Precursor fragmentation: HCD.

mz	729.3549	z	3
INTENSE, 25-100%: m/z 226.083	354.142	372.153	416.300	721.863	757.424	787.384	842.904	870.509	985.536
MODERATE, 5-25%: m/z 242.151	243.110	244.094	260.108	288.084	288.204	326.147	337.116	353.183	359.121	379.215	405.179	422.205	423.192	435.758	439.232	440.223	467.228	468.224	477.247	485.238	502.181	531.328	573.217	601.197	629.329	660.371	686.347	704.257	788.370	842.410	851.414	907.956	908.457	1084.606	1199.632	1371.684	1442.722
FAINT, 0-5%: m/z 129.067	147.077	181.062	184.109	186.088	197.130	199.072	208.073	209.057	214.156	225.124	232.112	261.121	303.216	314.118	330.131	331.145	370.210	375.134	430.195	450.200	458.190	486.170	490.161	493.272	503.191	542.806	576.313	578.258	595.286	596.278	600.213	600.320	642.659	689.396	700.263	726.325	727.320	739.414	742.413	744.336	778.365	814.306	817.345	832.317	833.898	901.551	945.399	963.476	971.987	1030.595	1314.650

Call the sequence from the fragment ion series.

The neutral mass of the precursor (m/z 729.3549, 3+) is 2185.043 Da.

Reading the y ions from the C-terminus, with water plus a proton (19.018) as the start:
y2 303.216: +284.198 = a gap that fits K + R (order open)
y3 416.300: +113.084 = L/I
y4 531.328: +115.028 = D
y5 660.371: +129.043 = E
y6 757.424: +97.053 = P
y7 870.509: +113.085 = L/I
y8 985.536: +115.027 = D
y9 1084.606: +99.070 = V
y10 1199.632: +115.026 = D
y11 1314.650: +115.018 = D
y12 1371.684: +57.034 = G
y13 1442.722: +71.038 = A
Gap from the last y ion to MH+: 743.33 = a stretch of undetermined residues

b ladder, starting at 1.007 for a proton, read from the N-terminus:
b2 244.094: +243.087 = a gap that fits D + Q, or E + N, or G + W (order open)
b3 372.153: +128.059 = Q
b4 485.238: +113.085 = L/I
b6 744.336: +259.098 = a gap that fits C(+57.02) + V, or M + Q (order open)

These singly charged ions give only part of the sequence: [243.087 Da]QL[259.098 Da]AGDDVDLPEDL[284.198 Da]. Each L may be isoleucine.

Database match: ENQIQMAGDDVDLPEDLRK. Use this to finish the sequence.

Gap 243.087 -> EN (243.086)
Gap 259.098 -> QM (259.099)
Gap 284.198 -> RK (284.196)
Its calculated mass is 2185.032 Da, and the precursor gives 2185.043.

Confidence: confident, 99%
Peak assignments:
129.07: internal-AG
214.16: internal-QI-CO
226.08: b2-H2O
232.11: internal-QM-CO
242.15: internal-QI
243.11: internal-NQ
244.09: b2
260.11: internal-QM
288.08: internal-GDD
303.22: y2
330.13: internal-DDV
331.15: internal-QMA
354.14: b3-H2O
359.12: internal-AGDD
370.21: y6-H2O 2+
372.15: b3
375.13: internal-MAGD
379.22: y6 2+
416.30: y3
435.76: y7 2+
467.23: b4-H2O
485.24: b4
493.27: y8 2+
531.33: y4
542.81: y9 2+
595.29: b5-H2O
600.32: y10 2+
660.37: y5
686.35: y12 2+
721.86: y13 2+
726.33: b6-H2O
739.41: y6-H2O
744.34: b6
757.42: y6
787.38: y14 2+
842.41: y15-H2O 2+
842.90: y15-NH3 2+
851.41: y15 2+
870.51: y7
907.96: y16 2+
908.46: y16 2+ M+1
963.48: y17-NH3 2+
971.99: y17 2+
985.54: y8
1084.61: y9
1199.63: y10
1314.65: y11
1371.68: y12
1442.72: y13